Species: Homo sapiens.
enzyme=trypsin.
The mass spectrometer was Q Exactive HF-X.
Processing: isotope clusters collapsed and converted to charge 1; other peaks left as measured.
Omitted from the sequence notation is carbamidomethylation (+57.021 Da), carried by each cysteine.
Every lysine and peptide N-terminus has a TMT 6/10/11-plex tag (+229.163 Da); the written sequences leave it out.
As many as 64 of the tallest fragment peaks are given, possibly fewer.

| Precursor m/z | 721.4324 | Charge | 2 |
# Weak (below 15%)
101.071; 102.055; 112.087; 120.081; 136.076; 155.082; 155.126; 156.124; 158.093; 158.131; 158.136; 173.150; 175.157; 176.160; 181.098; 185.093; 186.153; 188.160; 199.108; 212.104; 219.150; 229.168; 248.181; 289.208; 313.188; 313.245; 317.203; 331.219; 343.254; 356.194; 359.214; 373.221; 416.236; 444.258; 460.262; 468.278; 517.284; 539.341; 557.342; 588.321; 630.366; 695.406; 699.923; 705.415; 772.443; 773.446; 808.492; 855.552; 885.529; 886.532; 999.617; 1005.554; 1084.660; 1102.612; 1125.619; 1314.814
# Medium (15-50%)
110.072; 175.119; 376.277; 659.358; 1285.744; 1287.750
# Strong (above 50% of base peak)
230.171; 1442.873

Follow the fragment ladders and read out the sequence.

Precursor record: m/z 721.4324 | charge 2+ | neutral mass 1440.850 Da.

y-ion series, C-terminus onward, starting at 19.018 (water plus a proton):
y1 175.119: +156.101 = R
y3 373.221: +198.102 = a gap consistent with P + T
y4 444.258: +71.037 = A
y5 557.342: +113.084 = L/I
From the last y ion to the whole peptide (MH+): 884.52 = an unassigned stretch

Reading from the N-terminal end, the b series starts at a proton (1.007):
b1 359.214: +358.207 = E with the terminal +229.16
b2 460.262: +101.048 = T
b3 588.321: +128.059 = Q
b4 659.358: +71.037 = A
b5 772.443: +113.085 = L/I
b6 885.529: +113.086 = L/I

So far the sequence reads ETQALLLA<gap 198.102>R, with masses in place of the unread parts. L is written for L/I.

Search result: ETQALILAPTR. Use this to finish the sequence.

The gap of 198.102 is PT, calculated 198.100.
Whole peptide: calculated 1440.850 Da, measured 1440.850.

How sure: secure
Ion assignments: 175.119 [y1], 373.221 [y3], 444.258 [y4], 557.342 [y5], 359.214 [b1], 460.262 [b2], 588.321 [b3], 659.358 [b4], 772.443 [b5], 885.529 [b6], 158.093 [y1-NH3], 356.194 [y3-NH3], 331.219 [a1], 101.071 [imm Q], 102.055 [imm E], 112.087 [imm R-NH3], 230.171 [intact tag]